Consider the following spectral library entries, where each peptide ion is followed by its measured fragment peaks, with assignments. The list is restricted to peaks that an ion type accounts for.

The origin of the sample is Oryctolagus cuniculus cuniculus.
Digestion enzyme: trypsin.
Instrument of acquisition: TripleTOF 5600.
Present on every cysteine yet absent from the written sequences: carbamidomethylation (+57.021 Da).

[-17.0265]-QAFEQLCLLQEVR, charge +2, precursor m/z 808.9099
120.081 100 imm(F)
175.120 37 y(1)
274.184 26 y(2)
371.190 20 internal EQL
403.223 17 y(3)
459.184 17 b(4)
514.261 21 y(4)-NH3
531.283 17 y(4)
644.376 43 y(5)
757.452 29 y(6)
917.487 64 y(7)
1030.558 52 y(8)
1158.625 19 y(9)
Assignment confidence: secure